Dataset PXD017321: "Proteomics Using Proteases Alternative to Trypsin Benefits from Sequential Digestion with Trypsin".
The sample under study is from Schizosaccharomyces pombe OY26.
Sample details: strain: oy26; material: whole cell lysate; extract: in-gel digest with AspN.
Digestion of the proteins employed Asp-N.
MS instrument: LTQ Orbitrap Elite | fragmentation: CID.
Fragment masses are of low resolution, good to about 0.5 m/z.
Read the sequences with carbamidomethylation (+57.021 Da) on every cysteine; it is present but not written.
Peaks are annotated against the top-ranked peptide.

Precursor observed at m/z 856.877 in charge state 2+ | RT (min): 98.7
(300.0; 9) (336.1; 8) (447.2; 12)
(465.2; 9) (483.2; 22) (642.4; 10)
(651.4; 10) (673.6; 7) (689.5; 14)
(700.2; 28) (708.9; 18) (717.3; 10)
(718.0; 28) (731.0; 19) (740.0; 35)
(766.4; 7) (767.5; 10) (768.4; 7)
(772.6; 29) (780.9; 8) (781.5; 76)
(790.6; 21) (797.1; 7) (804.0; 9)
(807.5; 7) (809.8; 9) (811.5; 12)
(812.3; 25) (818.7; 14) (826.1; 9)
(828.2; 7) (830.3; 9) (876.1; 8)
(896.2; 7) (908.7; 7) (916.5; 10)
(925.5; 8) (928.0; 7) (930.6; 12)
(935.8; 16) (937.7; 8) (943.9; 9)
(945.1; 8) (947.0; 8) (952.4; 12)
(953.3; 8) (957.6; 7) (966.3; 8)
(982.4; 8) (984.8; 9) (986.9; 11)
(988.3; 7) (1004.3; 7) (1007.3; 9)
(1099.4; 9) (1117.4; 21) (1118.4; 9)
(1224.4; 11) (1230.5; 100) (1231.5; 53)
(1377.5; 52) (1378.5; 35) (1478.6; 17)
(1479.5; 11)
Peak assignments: y3 +TTD at 336.1, y4 +F at 483.2, y11 at 1224.4, y13^2 +PI at 718.0, b10 at 1117.4, b11 +I at 1230.5, b12 +F at 1377.5, b13 +T at 1478.6, b13^2 at 740.0, y4-H2O at 465.2, y13-H2O^2 at 708.9, b10-H2O at 1099.4, b14-H2O^2 at 781.5, b10 isotope at 1118.4, b11 isotope at 1231.5, b12 isotope at 1378.5, b13 isotope at 1479.5
Top hit: DYPISSGHEMIFTTD [near certain, 99%]
Mods: none; Molecular formula: C75H109N17O27S; Theoretical neutral mass: 1711.7400 Da; Share of listed intensity explained: 51%; Source protein: Pyruvate kinase (pyk1, Q10208); Measured neutral mass: 1711.739 Da; Order not shown by the fragments: D1-Y2, P3-I4, S5-M10, T14-D15